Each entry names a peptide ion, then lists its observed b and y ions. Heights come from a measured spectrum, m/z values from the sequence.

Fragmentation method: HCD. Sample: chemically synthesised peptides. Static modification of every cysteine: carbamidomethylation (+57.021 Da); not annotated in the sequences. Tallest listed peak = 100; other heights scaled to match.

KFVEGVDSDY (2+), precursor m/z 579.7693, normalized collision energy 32
182.081/100 [y(1)]; 276.171/6 [b(2)]
297.108/32 [y(2)]; 375.239/20 [b(3)]
384.140/3 [y(3)]; 499.167/3 [y(4)]
504.282/20 [b(4)]; 561.303/17 [b(5)]
660.372/34 [b(6)]; 775.398/27 [b(7)]
862.430/10 [b(8)]; 977.457/53 [b(9)]

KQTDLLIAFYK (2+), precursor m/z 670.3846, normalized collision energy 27
147.113/38 [y(1)]; 257.161/25 [b(2)]
310.176/75 [y(2)]; 442.266/12 [b(8)^2]
457.245/38 [y(3)]; 473.235/25 [b(4)]
528.282/63 [y(4)]; 597.332/25 [b(10)^2]
641.366/38 [y(5)]; 699.404/12 [b(6)]
754.450/25 [y(6)]; 812.488/25 [b(7)]
867.534/25 [y(7)]; 883.525/25 [b(8)]
982.561/25 [y(8)]; 1030.593/38 [b(9)]
1083.609/100 [y(9)]; 1193.656/25 [b(10)]
1211.667/63 [y(10)]

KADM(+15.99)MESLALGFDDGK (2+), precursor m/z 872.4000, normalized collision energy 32
147.113/32 [y(1)]; 200.139/13 [b(2)]
204.134/79 [y(2)]; 315.166/28 [b(3)]
319.161/51 [y(3)]; 434.188/38 [y(4)]
581.257/23 [y(5)]; 638.278/100 [y(6)]
722.285/15 [b(6)]; 751.362/52 [y(7)]
822.399/49 [y(8)]; 922.401/11 [b(8)]
935.483/14 [y(9)]; 993.438/32 [b(9)]
1022.515/38 [y(10)]; 1106.522/24 [b(10)]
1151.558/21 [y(11)]; 1282.598/23 [y(12)]
1310.612/8 [b(12)]; 1544.661/8 [y(14)]
1615.698/7 [y(15)]

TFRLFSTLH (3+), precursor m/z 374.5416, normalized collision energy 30
156.077/100 [y(1)]; 203.116/5 [b(3)^2]
229.124/1 [y(4)^2]; 249.123/1 [b(2)]
269.161/11 [y(2)]; 370.208/3 [y(3)]
405.224/15 [b(3)]; 437.251/7 [y(7)^2]
457.241/14 [y(4)]; 510.785/17 [y(8)^2]
518.309/6 [b(4)]; 604.309/2 [y(5)]
665.377/2 [b(5)]; 717.393/2 [y(6)]
752.409/10 [b(6)]

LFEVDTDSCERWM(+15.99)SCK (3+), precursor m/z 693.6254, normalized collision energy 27
147.113/7 [y(1)]; 261.160/32 [b(2)]
307.143/2 [y(2)]; 390.202/13 [b(3)]
394.175/3 [y(3)]; 630.252/14 [y(9)^2]
687.765/7 [y(10)^2]; 738.289/20 [y(11)^2]
795.803/47 [y(12)^2]; 845.337/44 [y(13)^2]
883.391/2 [y(6)]; 909.858/100 [y(14)^2]
983.392/33 [y(15)^2]

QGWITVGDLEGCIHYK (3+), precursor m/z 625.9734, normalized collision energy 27
147.113/14 [y(1)]; 186.087/10 [b(2)]
310.176/24 [y(2)]; 372.167/22 [b(3)]
389.189/10 [y(6)^2]; 447.235/16 [y(3)]
453.711/10 [y(7)^2]; 485.251/7 [b(4)]
510.253/18 [y(8)^2]; 560.319/8 [y(4)]
567.766/9 [y(9)^2]; 586.298/6 [b(5)]
596.277/51 [y(10)^2]; 645.811/49 [y(11)^2]
696.335/100 [y(12)^2]; 720.350/11 [y(5)]
752.877/28 [y(13)^2]; 777.371/70 [y(6)]
845.917/10 [y(14)^2]; 857.415/13 [b(8)]
874.427/7 [y(15)^2]; 906.414/53 [y(7)]
970.499/2 [b(9)]; 1019.498/11 [y(8)]
1134.525/5 [y(9)]; 1191.546/36 [y(10)]
1290.615/3 [y(11)]; 1391.662/5 [y(12)]

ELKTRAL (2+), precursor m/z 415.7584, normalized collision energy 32
132.102/11 [y(1)]; 203.139/2 [y(2)]
243.134/4 [b(2)]; 294.695/20 [y(5)^2]
314.692/4 [b(5)^2]; 350.211/35 [b(6)^2]
351.237/8 [y(6)^2]; 359.240/14 [y(3)]
460.288/100 [y(4)]; 588.383/95 [y(5)]
699.415/4 [b(6)]; 701.467/4 [y(6)]

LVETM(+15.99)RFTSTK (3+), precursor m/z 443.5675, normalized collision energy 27
147.113/6 [y(1)]; 213.160/12 [b(2)]
248.160/4 [y(2)]; 335.193/3 [y(3)]
436.240/1 [y(4)]; 443.250/2 [b(4)]
443.726/2 [y(7)^2]; 494.250/13 [y(8)^2]
541.271/2 [b(9)^2]; 558.771/100 [y(9)^2]
583.309/1 [y(5)]; 590.285/1 [b(5)]
608.306/46 [y(10)^2]

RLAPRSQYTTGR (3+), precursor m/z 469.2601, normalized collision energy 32
175.119/43 [y(1)]; 297.695/14 [b(5)^2]
333.188/14 [y(3)]; 341.230/29 [b(3)]
434.236/43 [y(4)]; 568.794/29 [y(10)^2]
597.299/43 [y(5)]; 616.331/43 [b(11)^2]
625.336/100 [y(11)^2]

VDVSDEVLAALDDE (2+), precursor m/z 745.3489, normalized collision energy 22
148.060/53 [y(1)]; 215.103/11 [b(2)]
263.087/65 [y(2)]; 378.114/67 [y(3)]
491.198/81 [y(4)]; 516.230/6 [b(5)]
562.235/100 [y(5)]; 633.273/77 [y(6)]
645.273/46 [b(6)]; 744.341/61 [b(7)]
746.357/76 [y(7)]; 845.425/9 [y(8)]
857.425/41 [b(8)]; 928.462/76 [b(9)]
999.499/65 [b(10)]; 1112.583/25 [b(11)]

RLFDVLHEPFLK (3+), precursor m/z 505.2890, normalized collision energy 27
147.113/41 [y(1)]; 252.663/2 [y(4)^2]
260.197/15 [y(2)]; 270.192/2 [b(2)]
385.713/78 [y(6)^2]; 407.265/3 [y(3)]
417.261/3 [b(3)]; 441.253/51 [b(7)^2]
442.255/24 [y(7)^2]; 491.790/51 [y(8)^2]
504.318/67 [y(4)]; 532.288/86 [b(4)]
549.303/1 [y(9)^2]; 554.301/33 [b(9)^2]
622.837/1 [y(10)^2]; 627.835/100 [b(10)^2]
631.356/82 [b(5)]; 633.361/37 [y(5)]
684.377/34 [b(11)^2]; 744.440/79 [b(6)]
770.420/59 [y(6)]; 881.499/6 [b(7)]
883.504/7 [y(7)]; 982.572/2 [y(8)]
1010.542/18 [b(8)]

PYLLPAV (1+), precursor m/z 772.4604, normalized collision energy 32
261.123/55 [b(2)]; 286.176/26 [y(3)]
374.207/100 [b(3)]; 399.260/7 [y(4)]
487.292/14 [b(4)]; 584.344/2 [b(5)]
655.381/1 [b(6)]

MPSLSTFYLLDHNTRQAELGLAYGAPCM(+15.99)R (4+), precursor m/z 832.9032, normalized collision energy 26
175.119/4 [y(1)]; 229.101/13 [b(2)]
290.123/33 [y(4)^2]; 316.133/9 [b(3)]
322.154/1 [y(2)]; 325.641/11 [y(5)^2]
354.152/3 [y(6)^2]; 429.217/6 [b(4)]
435.683/23 [y(7)^2]; 471.202/5 [y(8)^2]
482.185/3 [y(3)]; 516.249/6 [b(5)]
579.238/87 [y(4)]; 617.296/1 [b(6)]
650.275/18 [y(5)]; 659.328/3 [b(17)^3]
687.663/2 [y(18)^3]; 702.342/7 [b(18)^3]
703.345/4 [b(12)^2]; 707.296/100 [y(6)]
740.037/8 [b(19)^3]; 759.044/45 [b(20)^3]
760.366/7 [b(13)^2]; 764.365/3 [b(7)]
796.739/39 [b(21)^3]; 801.395/4 [y(21)^3]
820.418/35 [b(22)^3]; 870.360/59 [y(7)]
874.772/4 [b(23)^3]; 893.779/13 [b(24)^3]
904.772/1 [y(23)^3]; 905.440/4 [y(16)^2]
917.458/5 [b(25)^3]; 927.428/2 [b(8)]
938.455/4 [y(24)^3]; 941.397/28 [y(8)]
962.462/5 [y(17)^2]; 967.465/10 [y(25)^3]
988.488/4 [b(17)^2]; 1005.160/4 [y(26)^3]
1030.991/6 [y(18)^2]; 1034.171/16 [y(27)^3]
1040.512/4 [b(9)]; 1053.010/6 [b(18)^2]
1066.522/23 [y(28)^3]; 1088.505/6 [y(19)^2]
1109.552/6 [b(19)^2]; 1111.502/6 [y(10)]
1138.062/30 [b(20)^2]; 1145.047/3 [y(20)^2]
1153.596/2 [b(10)]; 1194.604/19 [b(21)^2]
1224.586/2 [y(11)]; 1230.123/27 [b(22)^2]
1268.623/3 [b(11)]; 1311.655/4 [b(23)^2]
1340.165/3 [b(24)^2]; 1375.684/3 [b(25)^2]

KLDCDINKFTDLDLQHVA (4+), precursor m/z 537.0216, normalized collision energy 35
189.123/9 [y(2)]; 242.186/12 [b(2)]
284.166/24 [y(5)^2]; 316.639/2 [b(5)^2]
326.182/59 [y(3)]; 341.680/5 [y(6)^2]
357.213/18 [b(3)]; 373.181/12 [b(6)^2]
454.241/39 [y(4)]; 506.259/3 [y(9)^2]
517.244/8 [b(4)]; 567.325/32 [y(5)]
567.784/15 [b(9)^2]; 607.301/3 [b(15)^3]
618.308/15 [b(10)^2]; 632.271/50 [b(5)]
675.822/100 [b(11)^2]; 682.352/38 [y(6)]
700.862/3 [y(12)^2]; 732.364/6 [b(12)^2]
745.355/14 [b(6)]; 789.877/24 [b(13)^2]
795.436/3 [y(7)]; 859.398/11 [b(7)]
910.463/3 [y(8)]; 987.493/6 [b(8)]
1134.561/3 [b(9)]